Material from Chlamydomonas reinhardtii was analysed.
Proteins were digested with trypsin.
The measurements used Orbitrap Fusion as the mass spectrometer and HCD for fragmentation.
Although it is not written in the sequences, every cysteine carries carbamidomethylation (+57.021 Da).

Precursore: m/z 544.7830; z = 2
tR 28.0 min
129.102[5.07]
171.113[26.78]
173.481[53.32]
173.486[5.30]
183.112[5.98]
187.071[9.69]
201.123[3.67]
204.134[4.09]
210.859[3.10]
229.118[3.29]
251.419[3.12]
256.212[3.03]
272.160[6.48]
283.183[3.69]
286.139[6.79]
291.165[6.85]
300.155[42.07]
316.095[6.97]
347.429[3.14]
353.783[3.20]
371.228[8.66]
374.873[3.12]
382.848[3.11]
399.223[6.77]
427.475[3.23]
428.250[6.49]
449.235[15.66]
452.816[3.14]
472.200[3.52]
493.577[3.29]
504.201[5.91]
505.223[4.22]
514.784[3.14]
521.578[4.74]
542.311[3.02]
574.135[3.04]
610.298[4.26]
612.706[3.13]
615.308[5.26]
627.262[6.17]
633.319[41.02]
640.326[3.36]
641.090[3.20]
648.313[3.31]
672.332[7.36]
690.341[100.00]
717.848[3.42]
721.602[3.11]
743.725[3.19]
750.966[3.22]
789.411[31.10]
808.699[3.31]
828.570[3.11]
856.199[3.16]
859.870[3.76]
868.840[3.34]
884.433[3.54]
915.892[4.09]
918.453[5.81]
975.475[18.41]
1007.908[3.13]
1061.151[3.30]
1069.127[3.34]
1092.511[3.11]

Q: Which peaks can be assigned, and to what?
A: 204.13 y2, 291.17 y3, 449.24 y5, 633.32 y7, 690.34 y8, 789.41 y9, 918.45 y10, 975.48 y11, 171.11 b2, 300.16 b3, 399.22 b4, 640.33 b7, 129.10 y1-H2O, 615.31 y7-H2O, 672.33 y8-H2O, 272.16 a3, 371.23 a4, 187.07 int. GE, 201.12 int. EV-CO, 229.12 int. EV, 286.14 int. GEV

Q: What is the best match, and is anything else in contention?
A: {"LGEVGPSGTSGK": "99%"}